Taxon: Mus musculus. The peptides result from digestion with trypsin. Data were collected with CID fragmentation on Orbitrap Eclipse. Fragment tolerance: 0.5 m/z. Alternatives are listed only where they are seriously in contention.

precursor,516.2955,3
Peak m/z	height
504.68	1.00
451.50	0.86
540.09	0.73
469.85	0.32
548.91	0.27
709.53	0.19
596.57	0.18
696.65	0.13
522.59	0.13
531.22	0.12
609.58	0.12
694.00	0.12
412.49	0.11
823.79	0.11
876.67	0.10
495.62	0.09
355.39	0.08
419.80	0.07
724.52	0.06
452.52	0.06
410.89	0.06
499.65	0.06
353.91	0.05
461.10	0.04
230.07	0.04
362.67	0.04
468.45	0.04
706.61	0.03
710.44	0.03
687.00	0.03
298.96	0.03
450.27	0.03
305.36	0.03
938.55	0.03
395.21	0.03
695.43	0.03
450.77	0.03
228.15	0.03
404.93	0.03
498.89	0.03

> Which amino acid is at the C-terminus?
The residue is lysine (K).

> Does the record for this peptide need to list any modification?
Yes, as follows: a TMTpro tag on the N-terminus and a TMTpro tag on K10.

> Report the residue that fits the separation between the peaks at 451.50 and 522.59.
Observed difference: 71.09. Matching residue: alanine (A). Residue mass: 71.04.

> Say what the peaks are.
y1: 451.50
y2: 522.59
y3: 609.58
y3++: 305.36
y6++: 404.93
b1: 468.45
b7: 938.55
b7++: 469.85
b9++: 548.91
b9-H2O++: 540.09
b8-H2O++ or y2-H2O: 504.68
y1 isotope: 452.52

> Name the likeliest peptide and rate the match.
{"[TMTpro]-YSSPAAGSAK[TMTpro]": "90%"}